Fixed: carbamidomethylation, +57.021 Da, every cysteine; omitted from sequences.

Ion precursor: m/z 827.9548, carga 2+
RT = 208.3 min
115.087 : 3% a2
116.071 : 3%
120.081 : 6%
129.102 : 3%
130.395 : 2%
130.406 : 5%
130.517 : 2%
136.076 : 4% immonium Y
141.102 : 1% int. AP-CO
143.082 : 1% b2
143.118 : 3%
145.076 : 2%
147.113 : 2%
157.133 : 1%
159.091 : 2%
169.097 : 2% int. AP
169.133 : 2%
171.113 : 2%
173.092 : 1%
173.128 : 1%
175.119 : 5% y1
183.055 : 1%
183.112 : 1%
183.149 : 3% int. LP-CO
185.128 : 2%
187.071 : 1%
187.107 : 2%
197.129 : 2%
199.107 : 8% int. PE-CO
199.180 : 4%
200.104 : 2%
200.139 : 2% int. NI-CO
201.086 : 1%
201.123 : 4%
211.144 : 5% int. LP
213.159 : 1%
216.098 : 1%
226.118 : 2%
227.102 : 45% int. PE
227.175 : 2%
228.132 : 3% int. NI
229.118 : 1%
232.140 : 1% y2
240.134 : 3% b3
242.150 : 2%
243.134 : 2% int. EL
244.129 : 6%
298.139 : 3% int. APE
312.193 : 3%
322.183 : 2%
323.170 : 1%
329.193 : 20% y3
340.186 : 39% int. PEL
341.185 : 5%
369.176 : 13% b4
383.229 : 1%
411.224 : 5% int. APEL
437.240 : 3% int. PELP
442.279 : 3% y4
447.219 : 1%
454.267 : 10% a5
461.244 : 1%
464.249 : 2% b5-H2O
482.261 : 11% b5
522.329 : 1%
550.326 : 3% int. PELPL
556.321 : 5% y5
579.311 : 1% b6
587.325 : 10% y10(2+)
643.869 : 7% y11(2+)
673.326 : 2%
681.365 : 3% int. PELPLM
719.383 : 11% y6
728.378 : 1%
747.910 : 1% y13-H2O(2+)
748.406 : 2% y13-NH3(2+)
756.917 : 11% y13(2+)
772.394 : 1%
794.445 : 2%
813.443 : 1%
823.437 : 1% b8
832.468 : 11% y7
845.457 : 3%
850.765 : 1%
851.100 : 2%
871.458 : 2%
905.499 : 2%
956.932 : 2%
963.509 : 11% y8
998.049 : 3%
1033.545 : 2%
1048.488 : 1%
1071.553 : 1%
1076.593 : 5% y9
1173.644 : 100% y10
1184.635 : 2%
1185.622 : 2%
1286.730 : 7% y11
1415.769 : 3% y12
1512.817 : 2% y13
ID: AAPELPLMLYNIPGR
Estimated confidence: 99%
Modifications: none | Theoretical neutral mass: 1653.8912 Da | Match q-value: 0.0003 | Cleavage: one end was not made by the enzyme | Order taken from the database: none

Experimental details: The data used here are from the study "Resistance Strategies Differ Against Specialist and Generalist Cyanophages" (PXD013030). Recorded for this sample: organism: Synechococcus; treatment: cyanophage infection. Enzyme: trypsin. Instrument used: Q Exactive. Fragmentation used: HCD.